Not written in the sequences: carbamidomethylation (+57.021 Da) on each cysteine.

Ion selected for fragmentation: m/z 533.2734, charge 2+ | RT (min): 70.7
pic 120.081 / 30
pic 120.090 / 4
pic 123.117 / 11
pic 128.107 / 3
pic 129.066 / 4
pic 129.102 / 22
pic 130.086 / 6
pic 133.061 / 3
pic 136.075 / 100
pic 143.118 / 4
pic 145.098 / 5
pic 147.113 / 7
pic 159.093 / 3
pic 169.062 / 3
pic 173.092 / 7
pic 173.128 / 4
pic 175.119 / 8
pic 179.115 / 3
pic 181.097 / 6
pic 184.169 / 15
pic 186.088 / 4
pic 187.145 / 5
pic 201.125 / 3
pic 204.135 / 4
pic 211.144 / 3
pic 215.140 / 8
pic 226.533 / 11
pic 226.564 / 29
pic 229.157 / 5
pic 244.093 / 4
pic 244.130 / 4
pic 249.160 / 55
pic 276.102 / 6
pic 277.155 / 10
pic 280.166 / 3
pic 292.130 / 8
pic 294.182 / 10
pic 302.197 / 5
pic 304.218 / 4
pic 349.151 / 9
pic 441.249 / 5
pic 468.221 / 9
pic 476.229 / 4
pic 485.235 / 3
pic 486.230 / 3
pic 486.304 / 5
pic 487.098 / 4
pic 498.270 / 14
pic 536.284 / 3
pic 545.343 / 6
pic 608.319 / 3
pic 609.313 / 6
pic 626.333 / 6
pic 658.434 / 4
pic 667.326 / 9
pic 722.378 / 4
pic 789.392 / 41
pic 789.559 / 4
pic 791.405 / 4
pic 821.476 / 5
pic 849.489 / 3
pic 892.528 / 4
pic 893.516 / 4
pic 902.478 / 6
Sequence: YIYQGFFK (firm, 99%)
Modifications: none | Calculated mass: 1064.5331 Da | Intensity explained: 55% | Bond coverage: 7 of 7 | Neutral mass: 1064.532 Da | Order not shown by the fragments: none
Peak identities:
120.081,imm. F
129.102,y1-H2O
130.086,y1-NH3
136.075,imm. Y
147.113,y1
186.088,int. QG
249.160,a2
277.155,b2
292.130,int. YQ
294.182,y2
349.151,int. YQG
441.249,y3
498.270,y4
626.333,y5
789.392,y6
902.478,y7

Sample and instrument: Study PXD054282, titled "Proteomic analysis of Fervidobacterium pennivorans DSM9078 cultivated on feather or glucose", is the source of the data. Sample source (organism): Fervidobacterium pennivorans DSM 9078. Conditions of this sample: strain: DSM 9078; genome: CP003260. Cleaved with trypsin. The peptides were measured on Orbitrap Exploris 480.